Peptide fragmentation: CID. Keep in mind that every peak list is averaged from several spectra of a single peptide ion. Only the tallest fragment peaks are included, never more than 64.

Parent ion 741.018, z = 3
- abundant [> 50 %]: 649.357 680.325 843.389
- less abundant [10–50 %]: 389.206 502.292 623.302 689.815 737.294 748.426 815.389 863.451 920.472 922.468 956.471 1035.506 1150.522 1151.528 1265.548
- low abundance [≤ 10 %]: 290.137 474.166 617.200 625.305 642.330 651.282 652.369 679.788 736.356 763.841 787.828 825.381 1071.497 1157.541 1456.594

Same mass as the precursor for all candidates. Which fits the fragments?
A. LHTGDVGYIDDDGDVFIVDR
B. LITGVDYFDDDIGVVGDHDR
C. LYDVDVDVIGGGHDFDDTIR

Option A, LHTGDVGYIDDDGDVFIVDR. The b and y ions that match come to 18 for A, 1 for B and 0 for C.

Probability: 0.99
Ion assignments: 843.389 = b8; 649.357 = y5; 680.325 = b7; 920.472 = y8; 502.292 = y4; 748.426 = y6; 389.206 = y3; 623.302 = b6; 1265.548 = y11; 956.471 = b9; 737.294 = b14²⁺; 863.451 = y7; 815.389 = a8; 1035.506 = y9; 1151.528 = y10+i; 689.815 = y12²⁺; 1150.522 = y10; 679.788 = b13²⁺; 1071.497 = b10; 651.282 = b12²⁺; 825.381 = b8-H2O